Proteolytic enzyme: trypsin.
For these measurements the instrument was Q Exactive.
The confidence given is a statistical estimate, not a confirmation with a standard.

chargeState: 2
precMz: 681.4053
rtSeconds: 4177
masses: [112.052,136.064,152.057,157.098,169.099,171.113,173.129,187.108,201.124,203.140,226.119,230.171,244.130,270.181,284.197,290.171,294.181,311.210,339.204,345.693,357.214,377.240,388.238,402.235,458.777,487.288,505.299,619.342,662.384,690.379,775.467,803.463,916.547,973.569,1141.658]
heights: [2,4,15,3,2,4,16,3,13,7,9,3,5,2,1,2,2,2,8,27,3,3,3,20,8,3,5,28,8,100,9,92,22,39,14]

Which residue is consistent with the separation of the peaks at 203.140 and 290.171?
The interval measures 87.031 and matches serine (S), residue mass 87.032.

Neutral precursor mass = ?
M = (m/z − 1.00728) × 2 = 1360.796 Da.

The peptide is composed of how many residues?
It has 12 residues.

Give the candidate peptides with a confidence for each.
[+229.1629]-FGANAILGVSLA
Certainty: 99%

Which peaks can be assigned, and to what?
ion	m/z
y2	203.140
y3	290.171
b1	377.240
b3	505.299
b4	619.342
b5	690.379
b6	803.463
b7	916.547
b8	973.569
b3-18	487.288
b10-18	1141.658
a5	662.384
a6	775.467
internal-GV	157.098
internal-VS-18	169.099
internal-LG	171.113
internal-SL-28	173.129
internal-VS	187.108
internal-SL	201.124
internal-GVS-18	226.119
internal-GVS	244.130
internal-LGV	270.181
internal-ILG	284.197
internal-LGVS	357.214
tag ion	230.171

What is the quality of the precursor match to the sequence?
Expected m/z 681.4031; deviation +3.2 ppm.